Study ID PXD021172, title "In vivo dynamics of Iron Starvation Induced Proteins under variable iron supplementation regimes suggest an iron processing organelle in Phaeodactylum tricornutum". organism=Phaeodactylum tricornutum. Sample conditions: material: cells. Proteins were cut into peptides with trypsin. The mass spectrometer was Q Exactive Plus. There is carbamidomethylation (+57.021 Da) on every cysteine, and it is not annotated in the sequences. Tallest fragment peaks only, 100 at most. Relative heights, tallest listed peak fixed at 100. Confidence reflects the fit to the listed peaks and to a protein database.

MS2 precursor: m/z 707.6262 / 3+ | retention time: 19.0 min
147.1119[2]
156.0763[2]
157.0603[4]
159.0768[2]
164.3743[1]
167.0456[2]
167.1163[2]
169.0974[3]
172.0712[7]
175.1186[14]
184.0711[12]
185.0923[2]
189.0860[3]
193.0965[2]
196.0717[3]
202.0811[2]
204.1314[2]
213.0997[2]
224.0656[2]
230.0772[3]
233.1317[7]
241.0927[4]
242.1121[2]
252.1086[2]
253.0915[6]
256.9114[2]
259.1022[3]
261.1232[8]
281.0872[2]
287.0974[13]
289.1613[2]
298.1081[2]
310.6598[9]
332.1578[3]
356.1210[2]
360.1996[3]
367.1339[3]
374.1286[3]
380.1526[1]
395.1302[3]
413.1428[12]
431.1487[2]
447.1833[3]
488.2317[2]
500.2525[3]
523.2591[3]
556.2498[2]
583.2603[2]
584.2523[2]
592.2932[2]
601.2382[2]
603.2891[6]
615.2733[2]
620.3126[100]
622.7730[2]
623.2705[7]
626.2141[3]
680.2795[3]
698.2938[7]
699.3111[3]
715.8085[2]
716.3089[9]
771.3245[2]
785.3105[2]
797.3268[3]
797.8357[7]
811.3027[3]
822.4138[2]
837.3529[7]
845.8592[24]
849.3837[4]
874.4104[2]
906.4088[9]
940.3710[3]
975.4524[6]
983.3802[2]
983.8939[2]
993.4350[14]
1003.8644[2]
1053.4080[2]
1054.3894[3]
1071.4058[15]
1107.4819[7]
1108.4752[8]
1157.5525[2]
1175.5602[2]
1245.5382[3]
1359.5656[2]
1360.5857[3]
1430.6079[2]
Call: GSGGGDPYAN[Deamidated]HNSGGGDPYANR - about even, 55% or GSGGGDPYANHN[Deamidated]SGGGDPYANR - about even, 40%
Too few site-determining ions to place the modification firmly.
Source protein: Uncharacterized protein (PTTT1_LOCUS5717, A0A8J9SW73)
Protein's organism: Phaeodactylum tricornutum
Ion assignments, taking the likeliest candidate: 175.1186 (y1), 289.1613 (y2), 360.1996 (y3), 523.2591 (y4), 620.3126 (y5), 310.6598 (y5 2+), 849.3837 (y8), 906.4088 (y9), 993.4350 (y10), 1107.4819 (y11), 622.7730 (y12 2+), 1359.5656 (y13), 680.2795 (y13 2+), 1430.6079 (y14), 715.8085 (y14 2+), 797.3268 (y15 2+), 845.8592 (y16 2+), 202.0811 (b3), 259.1022 (b4), 431.1487 (b6), 603.2891 (y5-NH3), 837.3529 (y16-NH3 2+), 184.0711 (b3-H2O), 241.0927 (b4-H2O), 413.1428 (b6-H2O), 172.0712 (int GGG), 230.0772 (int GGD), 252.1086 (int HN), 253.0915 (int N[Deamidated]H), 261.1232 (int PY), 287.0974 (int GGGD), 332.1578 (int PYA), 367.1339 (int N[Deamidated]HN), 447.1833 (int DPYA)